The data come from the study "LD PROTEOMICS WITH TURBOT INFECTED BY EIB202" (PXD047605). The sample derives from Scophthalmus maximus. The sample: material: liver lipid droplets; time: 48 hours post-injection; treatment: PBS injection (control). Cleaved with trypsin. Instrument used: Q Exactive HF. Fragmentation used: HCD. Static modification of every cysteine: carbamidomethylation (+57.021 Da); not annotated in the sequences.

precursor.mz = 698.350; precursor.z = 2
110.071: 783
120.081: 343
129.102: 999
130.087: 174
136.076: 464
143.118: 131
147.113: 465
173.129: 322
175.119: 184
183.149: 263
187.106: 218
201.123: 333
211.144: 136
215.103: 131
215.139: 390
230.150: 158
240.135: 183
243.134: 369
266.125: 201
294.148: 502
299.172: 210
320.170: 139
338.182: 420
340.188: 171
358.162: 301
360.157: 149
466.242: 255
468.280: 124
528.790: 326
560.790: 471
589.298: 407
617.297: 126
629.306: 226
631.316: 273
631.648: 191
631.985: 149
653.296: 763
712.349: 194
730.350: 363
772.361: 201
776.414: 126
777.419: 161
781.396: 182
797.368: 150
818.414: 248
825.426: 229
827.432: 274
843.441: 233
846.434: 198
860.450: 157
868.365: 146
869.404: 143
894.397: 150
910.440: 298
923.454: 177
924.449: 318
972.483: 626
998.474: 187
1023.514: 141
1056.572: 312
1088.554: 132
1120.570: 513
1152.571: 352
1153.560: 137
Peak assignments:
| m/z | ion |
|---|---|
| 129.102 | y1-H2O |
| 147.113 | y1 |
| 136.076 | immonium Y |
| 730.350 | y6-NH3 |
| 120.081 | immonium F |
| 631.316 | b6-H2O |
| 818.414 | y7 |
| 187.106 | a2 |
| 130.087 | y1-NH3 |
| 360.157 | b3-H2O |
| 215.103 | b2 |
Candidates:
* DVYSLANNPQFK - highly likely, 90%
Chemical formula: C63H94N16O20 | Theoretical neutral mass: 1394.6830 Da
Further peaks fit a co-eluting peptide: SLHQYTLEPLEKPFDM(ox)K, charge 3, m/z 698.02; its peaks: b2 201.123, y2 294.148, b3 338.182, b4 466.242, b5 629.306, y5 653.296, y6 781.396, b7 843.441, y7 910.440, b8 972.483, y8 1023.514, y9 1120.570